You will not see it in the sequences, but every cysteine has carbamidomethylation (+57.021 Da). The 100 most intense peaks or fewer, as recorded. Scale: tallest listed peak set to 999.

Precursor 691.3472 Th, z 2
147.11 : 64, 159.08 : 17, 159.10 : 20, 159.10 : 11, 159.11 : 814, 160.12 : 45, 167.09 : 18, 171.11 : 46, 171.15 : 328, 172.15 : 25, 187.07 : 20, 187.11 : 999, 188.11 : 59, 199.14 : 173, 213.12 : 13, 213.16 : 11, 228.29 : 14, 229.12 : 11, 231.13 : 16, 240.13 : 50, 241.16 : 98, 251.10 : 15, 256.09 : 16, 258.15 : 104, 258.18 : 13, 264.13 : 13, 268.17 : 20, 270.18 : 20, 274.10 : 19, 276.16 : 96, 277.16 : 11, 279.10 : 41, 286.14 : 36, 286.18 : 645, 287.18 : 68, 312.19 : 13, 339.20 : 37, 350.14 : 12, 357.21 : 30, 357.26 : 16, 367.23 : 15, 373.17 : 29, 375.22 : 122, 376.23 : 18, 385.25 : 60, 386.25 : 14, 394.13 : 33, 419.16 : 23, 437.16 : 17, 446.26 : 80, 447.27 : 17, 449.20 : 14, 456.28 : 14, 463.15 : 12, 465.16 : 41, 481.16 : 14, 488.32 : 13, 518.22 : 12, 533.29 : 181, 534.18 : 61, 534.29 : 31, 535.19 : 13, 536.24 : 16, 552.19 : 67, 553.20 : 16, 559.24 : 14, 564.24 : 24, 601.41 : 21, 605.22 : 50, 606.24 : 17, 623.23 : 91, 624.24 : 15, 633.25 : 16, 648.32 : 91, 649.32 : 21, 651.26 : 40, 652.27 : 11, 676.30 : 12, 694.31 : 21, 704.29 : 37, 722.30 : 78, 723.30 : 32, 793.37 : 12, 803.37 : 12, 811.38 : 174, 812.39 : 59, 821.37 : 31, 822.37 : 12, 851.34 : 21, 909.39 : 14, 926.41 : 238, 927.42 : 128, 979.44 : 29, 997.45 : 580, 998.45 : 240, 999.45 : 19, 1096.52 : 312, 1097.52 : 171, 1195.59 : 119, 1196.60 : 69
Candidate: SVVVADYDSAVEK 0.99
Intensity explained: 84%; Backbone bonds with an ion: 11 of 12; Termini: one end was not made by the enzyme
Peak assignments: y1+ 147.11; y2+ 276.16; y3+ 375.22; y4+ 446.26; y5+ 533.29; y6+ 648.32; y7+ 811.38; y8+ 926.41; y9+ 997.45; y10+ 1096.52; y11+ 1195.59; b2+ 187.11; b3+ 286.18; b5+ 456.28; y2-H2O+ 258.15; y3-H2O+ 357.21; y7-H2O+ 793.37; y8-NH3+ 909.39; y9-H2O+ 979.44; b3-H2O+ 268.17; b4-H2O+ 367.23; a2+ 159.11; internal SA 159.08; internal VA 171.11; internal VV-CO 171.15; internal VV 199.14; internal VE 229.12; internal DY-CO 251.10; internal DSA-H2O 256.09; internal VVA 270.18; internal DSA 274.10; internal DY 279.10; internal VAD 286.14; internal ADY 350.14; internal DSAV 373.17; internal DYD 394.13; internal YDSA 437.16; internal VADY 449.20; internal ADYD 465.16; internal DYDS 481.16; a2+ M+1 160.12; internal VV-CO M+1 172.15; b2+ M+1 188.11; b3+ M+1 287.18; y3+ M+1 376.23; y4+ M+1 447.27; y5+ M+1 534.29; y6+ M+1 649.32; y7+ M+1 812.39; y8+ M+1 927.42; y9+ M+1 998.45; y9+ M+2 999.45; y10+ M+1 1097.52; y11+ M+1 1196.60

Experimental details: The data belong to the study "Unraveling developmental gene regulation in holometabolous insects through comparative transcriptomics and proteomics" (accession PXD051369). Species sampled: Bombyx mori. The protease here was trypsin. MS/MS on Orbitrap Exploris 480, fragmentation by HCD.